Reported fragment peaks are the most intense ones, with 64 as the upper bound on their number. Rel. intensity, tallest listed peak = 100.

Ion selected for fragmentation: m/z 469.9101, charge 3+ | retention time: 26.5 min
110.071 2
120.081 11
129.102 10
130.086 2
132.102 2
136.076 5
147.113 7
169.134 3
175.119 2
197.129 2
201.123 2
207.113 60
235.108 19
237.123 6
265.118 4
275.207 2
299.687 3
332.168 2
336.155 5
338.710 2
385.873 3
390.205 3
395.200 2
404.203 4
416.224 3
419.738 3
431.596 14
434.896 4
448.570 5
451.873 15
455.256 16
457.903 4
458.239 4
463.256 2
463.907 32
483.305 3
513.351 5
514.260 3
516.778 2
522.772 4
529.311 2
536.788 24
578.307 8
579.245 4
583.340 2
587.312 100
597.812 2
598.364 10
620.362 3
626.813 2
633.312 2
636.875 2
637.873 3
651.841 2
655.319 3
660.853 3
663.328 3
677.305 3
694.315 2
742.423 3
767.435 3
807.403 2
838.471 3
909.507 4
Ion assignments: 587.312 (y10²⁺), 207.113 (a2), 463.907 (p-H2O³⁺), 536.788 (y9²⁺), 235.108 (b2), 455.256 (y8²⁺), 120.081 (imm. F), 129.102 (y1-H2O), 578.307 (y10-H2O²⁺), 147.113 (y1), 237.123 (internal TY-CO), 336.155 (b3), 136.076 (imm. Y), 909.507 (y8), 265.118 (internal TY), 483.305 (y4), 660.853 (y11²⁺), 419.738 (y7²⁺), 838.471 (y7), 620.362 (y5), 767.435 (y6), 651.841 (y11-H2O²⁺), 130.086 (y1-NH3), 275.207 (y2), 110.071 (imm. H)
Suggested sequence: SFTYAAFHAHKK
Assignment confidence: confident
Elemental formula: C67H94N18O16 | Mass error: -0.7 ppm | Matched intensity: 70% | Order not fixed by the main ion series: A9-H10

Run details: Recorded for this sample: run type: standard. Fragmentation = HCD. The peptides are synthetic standards.